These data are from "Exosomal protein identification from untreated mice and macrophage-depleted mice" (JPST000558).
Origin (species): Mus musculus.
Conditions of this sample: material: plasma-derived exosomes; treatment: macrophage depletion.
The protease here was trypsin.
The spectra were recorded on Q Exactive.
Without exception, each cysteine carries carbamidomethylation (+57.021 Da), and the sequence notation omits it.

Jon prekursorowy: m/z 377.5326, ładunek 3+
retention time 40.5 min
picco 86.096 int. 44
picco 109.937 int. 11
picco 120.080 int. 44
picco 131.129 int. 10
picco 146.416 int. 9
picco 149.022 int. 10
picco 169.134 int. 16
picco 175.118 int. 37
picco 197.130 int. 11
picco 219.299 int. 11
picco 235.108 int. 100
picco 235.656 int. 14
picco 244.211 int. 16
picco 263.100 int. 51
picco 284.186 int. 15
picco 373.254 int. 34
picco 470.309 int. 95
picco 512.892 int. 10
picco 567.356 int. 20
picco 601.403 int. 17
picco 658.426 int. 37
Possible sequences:
1. DFDSVPPVVR, secure, 99%
Modified residues: none
Precursor error: -0.7 ppm
Protein's organism: Mus musculus
Precursor neutral mass: 1129.576 Da
Stretches of unproven order: D1-F2, D3-V5
Marked peaks: {"immonium F": 120.08, "y1": 175.12, "a2": 235.11, "y4++": 235.66, "b2": 263.10, "y5++": 284.19, "y3": 373.25, "y4": 470.31, "y5": 567.36}